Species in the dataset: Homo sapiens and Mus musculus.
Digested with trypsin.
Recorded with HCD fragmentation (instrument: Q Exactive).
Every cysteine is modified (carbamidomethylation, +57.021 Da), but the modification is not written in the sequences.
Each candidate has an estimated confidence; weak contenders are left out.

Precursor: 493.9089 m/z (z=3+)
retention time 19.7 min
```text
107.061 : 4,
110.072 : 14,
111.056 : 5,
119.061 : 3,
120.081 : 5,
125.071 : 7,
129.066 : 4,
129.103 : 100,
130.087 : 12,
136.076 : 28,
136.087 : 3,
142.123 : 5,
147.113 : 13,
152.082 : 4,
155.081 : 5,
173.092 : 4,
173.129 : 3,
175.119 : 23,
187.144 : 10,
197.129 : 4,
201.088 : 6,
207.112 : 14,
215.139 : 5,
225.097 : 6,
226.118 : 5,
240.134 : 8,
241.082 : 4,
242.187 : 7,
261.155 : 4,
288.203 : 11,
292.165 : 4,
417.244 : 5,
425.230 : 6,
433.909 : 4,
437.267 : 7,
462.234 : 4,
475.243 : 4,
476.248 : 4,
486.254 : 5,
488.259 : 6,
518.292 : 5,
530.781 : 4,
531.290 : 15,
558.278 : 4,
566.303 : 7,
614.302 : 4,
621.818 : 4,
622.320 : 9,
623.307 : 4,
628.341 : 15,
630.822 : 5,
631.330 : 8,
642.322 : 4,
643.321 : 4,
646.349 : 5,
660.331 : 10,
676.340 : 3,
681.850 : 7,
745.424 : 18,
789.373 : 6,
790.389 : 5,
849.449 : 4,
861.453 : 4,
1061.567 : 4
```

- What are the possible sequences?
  {"AYKQAEEENELR": "99%"}

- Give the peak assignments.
  136.076 is immonium Y, 175.119 is y1+, 207.112 is a2+, 288.203 is y2+, 417.244 is y3+, 531.290 is y4+, 614.302 is y10-H2O++, 623.307 is y10++, 642.322 is y5-H2O+, 660.331 is y5+, 789.373 is y6+

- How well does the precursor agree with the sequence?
  Theoretical m/z 493.9073; mass error +3.2 ppm.

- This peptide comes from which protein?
  Formin-like protein 2 (FMNL2, Q96PY5, Homo sapiens), residues 980 to 991 (shared; other genes: 1).

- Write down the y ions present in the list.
  y1, y2, y3, y4, y5, y6 and y10.

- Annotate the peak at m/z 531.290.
  Identity of m/z 531.290: y4+ - the last 4 residues (NELR), charge 1+.